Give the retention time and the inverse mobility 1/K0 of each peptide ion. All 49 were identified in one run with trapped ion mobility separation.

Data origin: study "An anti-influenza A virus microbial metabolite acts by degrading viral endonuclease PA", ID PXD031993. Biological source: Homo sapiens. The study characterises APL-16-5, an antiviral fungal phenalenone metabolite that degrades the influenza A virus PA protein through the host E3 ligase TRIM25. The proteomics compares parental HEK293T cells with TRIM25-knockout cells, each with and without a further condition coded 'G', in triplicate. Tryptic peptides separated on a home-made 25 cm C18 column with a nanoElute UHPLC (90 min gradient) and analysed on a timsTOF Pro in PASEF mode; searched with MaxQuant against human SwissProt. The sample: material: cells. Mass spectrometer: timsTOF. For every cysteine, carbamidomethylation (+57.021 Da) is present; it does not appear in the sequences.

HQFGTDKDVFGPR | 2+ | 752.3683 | 21.7 min | 1.032
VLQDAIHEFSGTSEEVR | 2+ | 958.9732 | 42.9 min | 1.177
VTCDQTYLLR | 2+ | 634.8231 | 33.5 min | 0.942
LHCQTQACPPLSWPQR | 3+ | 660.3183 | 37.3 min | 0.857
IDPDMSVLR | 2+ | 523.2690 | 41.0 min | 0.851
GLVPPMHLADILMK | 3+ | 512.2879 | 76.7 min | 0.770
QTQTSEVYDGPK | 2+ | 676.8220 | 14.5 min | 0.987
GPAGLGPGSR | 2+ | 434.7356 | 11.5 min | 0.770
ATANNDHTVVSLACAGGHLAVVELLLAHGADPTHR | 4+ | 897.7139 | 76.9 min | 1.133
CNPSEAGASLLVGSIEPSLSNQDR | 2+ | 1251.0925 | 67.7 min | 1.292
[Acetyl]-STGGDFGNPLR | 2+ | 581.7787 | 43.6 min | 0.915
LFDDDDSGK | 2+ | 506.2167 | 16.5 min | 0.835
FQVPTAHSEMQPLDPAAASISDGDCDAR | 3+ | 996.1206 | 53.8 min | 1.044
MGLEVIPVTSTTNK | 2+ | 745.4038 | 52.9 min | 1.033
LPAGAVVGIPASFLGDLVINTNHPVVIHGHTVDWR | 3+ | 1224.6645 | 83.6 min | 1.341
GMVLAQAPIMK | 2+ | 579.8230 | 58.1 min | 0.955
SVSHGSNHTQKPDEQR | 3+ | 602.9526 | 2.3 min | 0.837
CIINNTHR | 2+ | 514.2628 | 8.3 min | 0.860
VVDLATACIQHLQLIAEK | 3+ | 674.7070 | 67.2 min | 0.935
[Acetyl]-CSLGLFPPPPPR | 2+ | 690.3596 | 73.6 min | 0.982
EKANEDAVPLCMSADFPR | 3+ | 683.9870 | 51.2 min | 0.891
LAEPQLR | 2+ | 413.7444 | 20.8 min | 0.772
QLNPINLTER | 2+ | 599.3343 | 41.3 min | 0.923
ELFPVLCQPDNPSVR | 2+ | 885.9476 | 63.0 min | 1.111
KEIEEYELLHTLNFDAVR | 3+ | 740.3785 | 64.8 min | 0.892
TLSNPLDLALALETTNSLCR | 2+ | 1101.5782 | 87.2 min | 1.229
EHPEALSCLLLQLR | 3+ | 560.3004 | 71.5 min | 0.805
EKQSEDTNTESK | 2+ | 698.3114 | 0.5 min | 0.937
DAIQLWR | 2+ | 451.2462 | 49.0 min | 0.783
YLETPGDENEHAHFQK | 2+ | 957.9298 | 16.7 min | 1.122
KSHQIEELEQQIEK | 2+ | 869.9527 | 28.5 min | 1.097
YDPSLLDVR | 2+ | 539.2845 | 45.0 min | 0.880
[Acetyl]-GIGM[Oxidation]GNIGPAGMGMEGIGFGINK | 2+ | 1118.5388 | 59.7 min | 1.242
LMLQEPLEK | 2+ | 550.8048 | 40.7 min | 0.900
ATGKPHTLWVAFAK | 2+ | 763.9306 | 37.3 min | 1.084
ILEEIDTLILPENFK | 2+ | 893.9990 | 82.6 min | 1.135
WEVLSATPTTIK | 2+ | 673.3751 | 52.7 min | 0.975
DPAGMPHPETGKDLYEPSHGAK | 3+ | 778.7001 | 22.4 min | 1.002
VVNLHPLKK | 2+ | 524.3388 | 11.5 min | 0.908
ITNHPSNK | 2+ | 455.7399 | 0.6 min | 0.801
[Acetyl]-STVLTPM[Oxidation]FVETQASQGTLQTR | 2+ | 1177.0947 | 43.2 min | 1.297
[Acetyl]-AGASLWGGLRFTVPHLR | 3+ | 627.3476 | 85.5 min | 0.937
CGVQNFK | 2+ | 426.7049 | 11.4 min | 0.792
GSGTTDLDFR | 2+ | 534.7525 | 26.7 min | 0.861
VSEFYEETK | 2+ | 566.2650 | 20.9 min | 0.898
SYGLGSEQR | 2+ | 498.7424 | 13.4 min | 0.850
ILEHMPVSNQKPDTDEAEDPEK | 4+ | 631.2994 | 24.2 min | 0.906
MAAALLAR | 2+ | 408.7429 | 20.1 min | 0.810
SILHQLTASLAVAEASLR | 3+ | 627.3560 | 81.3 min | 0.946